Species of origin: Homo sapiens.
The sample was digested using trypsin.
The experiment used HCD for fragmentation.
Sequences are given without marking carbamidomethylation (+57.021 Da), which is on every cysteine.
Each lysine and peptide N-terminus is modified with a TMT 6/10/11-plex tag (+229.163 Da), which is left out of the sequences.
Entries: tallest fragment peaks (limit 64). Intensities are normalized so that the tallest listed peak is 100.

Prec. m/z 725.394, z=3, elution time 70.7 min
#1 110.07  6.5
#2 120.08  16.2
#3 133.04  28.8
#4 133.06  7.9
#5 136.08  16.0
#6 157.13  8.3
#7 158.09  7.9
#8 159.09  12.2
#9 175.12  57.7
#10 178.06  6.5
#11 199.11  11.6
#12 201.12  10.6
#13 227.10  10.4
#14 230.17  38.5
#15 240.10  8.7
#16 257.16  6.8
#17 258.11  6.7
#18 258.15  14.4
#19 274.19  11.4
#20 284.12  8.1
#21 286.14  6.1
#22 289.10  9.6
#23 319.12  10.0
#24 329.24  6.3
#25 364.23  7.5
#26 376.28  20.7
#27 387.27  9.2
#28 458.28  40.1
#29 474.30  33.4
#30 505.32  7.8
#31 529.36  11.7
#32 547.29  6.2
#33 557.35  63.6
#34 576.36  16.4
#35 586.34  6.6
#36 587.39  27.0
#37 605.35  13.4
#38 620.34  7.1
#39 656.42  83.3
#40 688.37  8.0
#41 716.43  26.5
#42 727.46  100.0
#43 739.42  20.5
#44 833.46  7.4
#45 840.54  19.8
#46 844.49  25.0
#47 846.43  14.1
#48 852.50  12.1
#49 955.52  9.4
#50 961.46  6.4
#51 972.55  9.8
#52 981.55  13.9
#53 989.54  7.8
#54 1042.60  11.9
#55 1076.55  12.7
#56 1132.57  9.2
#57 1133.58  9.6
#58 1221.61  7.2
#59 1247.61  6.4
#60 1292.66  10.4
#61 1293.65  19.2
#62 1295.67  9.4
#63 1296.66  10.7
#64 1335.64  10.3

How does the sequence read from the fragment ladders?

The precursor has m/z 725.394 and charge 3+, which gives a neutral mass of 2173.160 Da.

Take water plus a proton (19.018) as the start and read the y series from the C-terminus:
y1 175.12: +156.10 = R
y2 274.19: +99.07 = V
y3 387.27: +113.08 = L/I
y4 474.30: +87.03 = S
y5 587.39: +113.09 = L/I
y6 716.43: +129.04 = E
y7 844.49: +128.06 = Q
y8 972.55: +128.06 = Q
y9 1132.57: +160.02 = C(+57.02)
y10 1247.61: +115.04 = D
Delta (MH+ - last y): 926.56 = a stretch that the mass alone does not identify

b series | from N-terminus | start H+ (1.007):
b1 329.24: +328.23 = V with the terminal +229.16
b2 458.28: +129.04 = E
b3 557.35: +99.07 = V
b4 656.42: +99.07 = V
b5 727.46: +71.04 = A
b6 840.54: +113.08 = L/I
b8 1042.60: +202.06 = possibly A + M, or D + S (order not shown)

Given the precursor mass, the b ion at 840.54 and the y ion at 1247.61 break bonds that are 87.02 apart: S

The matching sequence is VEVVALSDCQQELSLVR, which has a calculated mass of 2173.162 Da. Caveat: nothing in these steps tells L from I.

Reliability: confident
Assigned peaks: 727.46 -> b(5); 656.42 -> b(4); 557.35 -> b(3); 175.12 -> y(1); 458.28 -> b(2); 230.17 -> intact tag; 474.30 -> y(4); 133.04 -> immonium C(cam); 587.39 -> y(5); 716.43 -> y(6); 844.49 -> y(7); 840.54 -> b(6); 1042.60 -> b(8); 529.36 -> a(3); 274.19 -> y(2); 201.12 -> internal LS; 972.55 -> y(8); 1133.58 -> y(9) isotope; 289.10 -> internal CQ; 955.52 -> y(8)-NH3; 1132.57 -> y(9); 387.27 -> y(3); 240.10 -> internal QE-H2O; 158.09 -> y(1)-NH3; 257.16 -> y(2)-NH3; 258.11 -> internal QE; 1247.61 -> y(10); 329.24 -> b(1)